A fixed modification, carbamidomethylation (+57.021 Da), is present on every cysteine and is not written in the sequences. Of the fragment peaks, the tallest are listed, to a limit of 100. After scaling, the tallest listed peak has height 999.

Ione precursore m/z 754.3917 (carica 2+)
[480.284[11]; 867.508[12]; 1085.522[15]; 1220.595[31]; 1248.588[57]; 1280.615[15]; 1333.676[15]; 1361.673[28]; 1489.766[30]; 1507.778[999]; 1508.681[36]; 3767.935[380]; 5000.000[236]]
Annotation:
- y4, 480.28
- b10, 1085.52
- a11, 1220.60
- b11, 1248.59
- y11, 1280.62
- a12, 1333.68
- b12, 1361.67
- precursor, 1507.78
Possible peptides:
1. VKDDDREVAGYIK (confidence 90%)
Modifications: none
Molecular formula: C65H106N18O23
Theoretical neutral mass: 1506.7678 Da
Precursor mass error: +0.7 ppm
Bond coverage: 5 of 12
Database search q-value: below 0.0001

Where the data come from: The sample derives from Adineta vaga. Conditions of this sample: material: whole animal soluble protein extract. Proteins were proteolysed with trypsin. The mass spectrometer used for acquisition was timsTOF Pro.